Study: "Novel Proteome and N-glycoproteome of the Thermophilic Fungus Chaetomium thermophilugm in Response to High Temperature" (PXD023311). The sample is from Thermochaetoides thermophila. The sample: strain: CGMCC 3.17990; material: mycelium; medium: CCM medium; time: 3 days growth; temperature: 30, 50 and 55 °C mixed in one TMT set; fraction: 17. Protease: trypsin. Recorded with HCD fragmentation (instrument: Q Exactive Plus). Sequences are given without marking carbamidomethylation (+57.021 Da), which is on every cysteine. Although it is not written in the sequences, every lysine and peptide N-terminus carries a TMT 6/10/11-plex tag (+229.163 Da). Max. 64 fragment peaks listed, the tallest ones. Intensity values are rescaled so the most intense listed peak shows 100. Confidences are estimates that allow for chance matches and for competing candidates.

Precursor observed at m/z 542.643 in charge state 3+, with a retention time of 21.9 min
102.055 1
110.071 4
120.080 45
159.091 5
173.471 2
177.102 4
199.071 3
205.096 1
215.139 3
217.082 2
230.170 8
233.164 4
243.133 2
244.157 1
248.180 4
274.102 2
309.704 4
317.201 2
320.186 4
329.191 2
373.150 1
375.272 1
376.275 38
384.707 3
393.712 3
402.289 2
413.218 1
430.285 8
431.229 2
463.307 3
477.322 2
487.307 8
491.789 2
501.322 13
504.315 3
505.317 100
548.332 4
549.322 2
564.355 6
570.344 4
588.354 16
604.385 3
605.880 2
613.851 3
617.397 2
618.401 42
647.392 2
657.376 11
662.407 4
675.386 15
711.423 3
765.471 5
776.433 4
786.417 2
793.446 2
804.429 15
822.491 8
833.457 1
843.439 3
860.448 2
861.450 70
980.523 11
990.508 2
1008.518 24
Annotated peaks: y1 +K (376.28); y2 +E (505.32); y3 +I (618.40); y3++ (309.70); y4 +F (765.47); y5 +G (822.49); b1 +S (317.20); b2 +I (430.29); b3 +A (501.32); b4 +S (588.35); b5 +S (675.39); b6 +E (804.43); b7 +G (861.45); b8 +F (1008.52); y2-H2O (487.31); y2-H2O++ (244.16); b4-H2O (570.34); b5-H2O (657.38); b6-H2O (786.42); b7-H2O (843.44); b8-H2O (990.51); a2 (402.29); a5 (647.39); a6 (776.43); a7 (833.46); a8 (980.52); internal-GF-CO (177.10); internal-SE-H2O (199.07); internal-GF (205.10); internal-IE-CO (215.14); internal-SE (217.08); internal-IE (243.13); internal-SEG (274.10); immonium E (102.06); immonium F (120.08); intact tag (230.17)
Candidates, best first:
#1 SIASSEGFIEK | 0.99
Modified residues: only the fixed ones; Formula: C67[13C]8H122N14[15N]2O23; Matched intensity: 86%; Cleavages seen: 10 of 10; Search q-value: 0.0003; Protein match: Putative rho-GTPase-activating protein (CTHT_0029220, G0S834); Residues: 831-841; Order not fixed by the main ion series: none